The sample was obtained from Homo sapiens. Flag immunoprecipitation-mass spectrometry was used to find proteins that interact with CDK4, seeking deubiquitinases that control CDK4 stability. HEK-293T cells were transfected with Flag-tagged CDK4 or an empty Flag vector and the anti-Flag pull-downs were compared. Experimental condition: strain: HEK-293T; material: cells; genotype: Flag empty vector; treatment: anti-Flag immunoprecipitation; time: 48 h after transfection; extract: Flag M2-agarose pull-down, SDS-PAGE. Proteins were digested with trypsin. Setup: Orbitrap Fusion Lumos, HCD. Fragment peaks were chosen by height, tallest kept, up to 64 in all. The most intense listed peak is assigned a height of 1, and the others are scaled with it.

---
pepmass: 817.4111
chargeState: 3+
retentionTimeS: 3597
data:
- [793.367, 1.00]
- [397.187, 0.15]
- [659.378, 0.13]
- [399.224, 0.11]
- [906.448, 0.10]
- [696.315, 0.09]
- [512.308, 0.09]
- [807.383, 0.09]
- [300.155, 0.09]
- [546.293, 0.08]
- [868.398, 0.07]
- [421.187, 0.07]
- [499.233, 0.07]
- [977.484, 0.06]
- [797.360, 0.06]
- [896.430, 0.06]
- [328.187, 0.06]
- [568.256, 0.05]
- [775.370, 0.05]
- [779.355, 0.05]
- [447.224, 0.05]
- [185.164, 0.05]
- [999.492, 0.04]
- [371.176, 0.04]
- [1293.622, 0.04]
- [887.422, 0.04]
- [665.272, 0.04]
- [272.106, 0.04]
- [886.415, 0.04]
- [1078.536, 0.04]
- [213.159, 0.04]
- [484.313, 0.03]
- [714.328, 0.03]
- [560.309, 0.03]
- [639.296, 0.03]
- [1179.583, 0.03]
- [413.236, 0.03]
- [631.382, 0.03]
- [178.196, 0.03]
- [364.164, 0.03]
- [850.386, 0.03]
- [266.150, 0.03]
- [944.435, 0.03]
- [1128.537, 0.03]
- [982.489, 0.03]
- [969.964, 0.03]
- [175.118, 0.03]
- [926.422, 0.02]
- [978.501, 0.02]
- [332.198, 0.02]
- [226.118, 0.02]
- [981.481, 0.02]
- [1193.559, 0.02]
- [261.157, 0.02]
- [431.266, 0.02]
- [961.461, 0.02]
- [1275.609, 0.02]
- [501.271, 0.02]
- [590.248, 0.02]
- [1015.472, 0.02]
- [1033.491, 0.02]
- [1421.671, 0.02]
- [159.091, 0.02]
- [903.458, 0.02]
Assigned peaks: y(3)+ +C(+57.02)GK at 364.16, y(4)+ +G at 421.19, y(5)+ +F at 568.26, y(6)+ +A at 639.30, y(7)+ +G at 696.32, y(8)+ +P at 793.37, y(8)++ at 397.19, y(9)+ +I at 906.45, y(10)+ +A at 977.48, y(11)+ +T at 1078.54, y(12)+ +T at 1179.58, y(14)+ +GG at 1293.62, y(18)++ at 896.43, y(19)++ +F at 969.96, b(2)+ +VL at 213.16, b(3)+ +D at 328.19, b(4)+ +A at 399.22, b(5)+ +L at 512.31, b(6)+ +F at 659.38, y(14)-H2O+ at 1275.61, y(18)-H2O++ at 887.42, a(2)+ at 185.16, a(5)+ at 484.31, a(6)+ at 631.38, internal-PGA at 226.12, internal-PC(+71.04) at 272.11, internal-LDA at 300.16, internal-ALF at 332.20, internal-PC(+71.04)V at 371.18, internal-LDAL at 413.24, internal-DALF at 447.22, internal-PC(+71.04)VQ at 499.23
Leading candidate: VLDALFPC(+71.04)VQGGTTAIPGAFGC(+57.02)GK
Probability: 0.70
Other possibilities: something else (0.30)
Observed mass: 2449.211 Da